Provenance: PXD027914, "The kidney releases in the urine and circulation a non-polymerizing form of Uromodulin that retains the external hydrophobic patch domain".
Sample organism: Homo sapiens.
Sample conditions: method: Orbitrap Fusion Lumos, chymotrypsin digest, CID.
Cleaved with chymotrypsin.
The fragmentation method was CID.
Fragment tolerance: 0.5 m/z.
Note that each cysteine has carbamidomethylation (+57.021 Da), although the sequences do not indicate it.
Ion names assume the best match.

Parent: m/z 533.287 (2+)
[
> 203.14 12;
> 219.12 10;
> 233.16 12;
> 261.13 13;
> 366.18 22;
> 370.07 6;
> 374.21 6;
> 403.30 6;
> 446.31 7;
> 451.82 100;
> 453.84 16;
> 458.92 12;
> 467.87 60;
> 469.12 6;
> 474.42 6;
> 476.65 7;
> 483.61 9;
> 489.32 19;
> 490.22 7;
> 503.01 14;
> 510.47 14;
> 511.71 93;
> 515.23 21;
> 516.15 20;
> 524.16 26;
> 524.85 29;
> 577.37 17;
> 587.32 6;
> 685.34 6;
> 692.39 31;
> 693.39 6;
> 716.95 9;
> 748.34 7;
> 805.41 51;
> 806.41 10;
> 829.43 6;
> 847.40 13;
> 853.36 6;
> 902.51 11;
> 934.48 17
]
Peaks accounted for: 219.12 [y2], 446.31 [y4], 577.37 [y5], 692.39 [y6], 805.41 [y7], 403.30 [y7^2], 902.51 [y8], 451.82 [y8^2], 261.13 [b2], 374.21 [b3], 489.32 [b4], 748.34 [b6], 847.40 [b7], 934.48 [b8], 467.87 [b8^2], 829.43 [b7-H2O], 233.16 [a2], 524.16 [precursor-H2O^2], 490.22 [b4 M+1], 693.39 [y6 M+1], 806.41 [y7 M+1]
What it could be:
#1 YPLDMKVSL (0.99)
PTMs: none
Chemical formula: C49H80N10O14S
Theoretical neutral mass: 1064.5576 Da
Share of listed intensity explained: 58%
Bond coverage: 8 of 8
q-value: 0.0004
Specificity: one end was not made by the enzyme